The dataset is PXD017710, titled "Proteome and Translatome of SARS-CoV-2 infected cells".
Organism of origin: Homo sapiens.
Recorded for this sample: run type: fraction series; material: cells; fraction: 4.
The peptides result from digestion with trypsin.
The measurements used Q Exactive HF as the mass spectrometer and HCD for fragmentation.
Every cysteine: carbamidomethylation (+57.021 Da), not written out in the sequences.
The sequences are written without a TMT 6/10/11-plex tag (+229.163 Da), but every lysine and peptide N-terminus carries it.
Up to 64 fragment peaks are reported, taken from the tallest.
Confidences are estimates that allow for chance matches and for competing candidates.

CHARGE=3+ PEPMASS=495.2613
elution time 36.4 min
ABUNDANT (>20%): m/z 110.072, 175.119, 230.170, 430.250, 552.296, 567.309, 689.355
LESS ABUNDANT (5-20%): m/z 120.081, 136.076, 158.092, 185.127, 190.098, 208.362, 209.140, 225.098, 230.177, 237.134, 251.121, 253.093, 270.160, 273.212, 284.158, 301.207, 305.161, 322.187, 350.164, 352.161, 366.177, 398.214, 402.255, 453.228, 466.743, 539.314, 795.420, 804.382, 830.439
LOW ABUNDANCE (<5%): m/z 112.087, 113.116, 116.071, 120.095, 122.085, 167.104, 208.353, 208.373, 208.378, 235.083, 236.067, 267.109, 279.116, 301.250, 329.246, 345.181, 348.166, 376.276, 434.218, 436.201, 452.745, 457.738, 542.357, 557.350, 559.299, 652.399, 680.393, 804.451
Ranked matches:
* AEHLDHVMFR, 99%
Elemental formula: C63[13C]4H103N18[15N]O17S
Calculated monoisotopic mass: 1482.7605 Da
Error: +1.1 ppm
Explained intensity: 78%
Backbone bonds with an ion: 9 of 9
Species: Homo sapiens
Residues whose order the peaks leave open: none
Marked peaks: 175.119: y1 +R | 322.187: y2 +F | 453.228: y3 +M | 552.296: y4 +V | 689.355: y5 +H | 345.181: y5^2 | 804.382: y6 +D | 301.207: b1 +A | 430.250: b2 +E | 567.309: b3 +H | 284.158: b3^2 | 680.393: b4 +L | 795.420: b5 +D | 398.214: b5^2 | 466.743: b6^2 +H | 158.092: y1-NH3 | 305.161: y2-NH3 | 436.201: y3-NH3 | 457.738: b6-H2O^2 | 273.212: a1 | 402.255: a2 | 539.314: a3 | 652.399: a4 | 209.140: int HV-CO | 225.098: int DH-CO | 237.134: int HV | 251.121: int MF-CO | 253.093: int DH | 267.109: int EH | 279.116: int MF | 352.161: int DHV | 366.177: int HLD | 110.072: imm. H | 112.087: imm. R-NH3 | 120.081: imm. F | 230.170: tag ion